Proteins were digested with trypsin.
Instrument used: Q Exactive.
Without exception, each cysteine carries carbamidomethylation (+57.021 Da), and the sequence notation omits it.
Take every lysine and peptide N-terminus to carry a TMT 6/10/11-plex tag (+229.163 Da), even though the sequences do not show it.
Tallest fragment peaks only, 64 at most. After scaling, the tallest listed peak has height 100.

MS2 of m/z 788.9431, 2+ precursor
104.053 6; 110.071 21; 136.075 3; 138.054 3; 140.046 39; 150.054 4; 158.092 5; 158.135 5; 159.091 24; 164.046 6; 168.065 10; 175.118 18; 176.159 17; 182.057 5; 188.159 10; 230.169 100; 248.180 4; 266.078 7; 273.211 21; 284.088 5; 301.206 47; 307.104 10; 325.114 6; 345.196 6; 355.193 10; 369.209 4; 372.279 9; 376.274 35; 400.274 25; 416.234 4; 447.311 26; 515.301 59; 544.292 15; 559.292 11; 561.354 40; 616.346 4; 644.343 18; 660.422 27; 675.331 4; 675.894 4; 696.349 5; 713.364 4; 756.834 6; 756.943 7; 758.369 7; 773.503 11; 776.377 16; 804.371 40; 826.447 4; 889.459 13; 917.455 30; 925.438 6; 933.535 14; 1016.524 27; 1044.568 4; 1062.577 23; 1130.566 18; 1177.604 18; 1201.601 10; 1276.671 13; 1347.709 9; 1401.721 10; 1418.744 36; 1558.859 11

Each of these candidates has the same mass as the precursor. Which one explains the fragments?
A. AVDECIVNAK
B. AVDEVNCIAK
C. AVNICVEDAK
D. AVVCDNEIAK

(A)

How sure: confident, 99%
Assigned peaks: 230.17 = cleaved tag; 273.21 = a1; 301.21 = b1; 372.28 = a2; 376.27 = y1; 400.27 = b2; 447.31 = y2; 515.30 = b3; 561.35 = y3; 616.35 = a4; 644.34 = b4; 660.42 = y4; 773.50 = y5; 776.38 = a5; 804.37 = b5; 889.46 = a6; 917.46 = b6; 933.54 = y6; 1016.52 = b7; 1044.57 = y7-H2O; 1062.58 = y7; 1130.57 = b8; 1177.60 = y8; 1201.60 = b9; 1276.67 = y9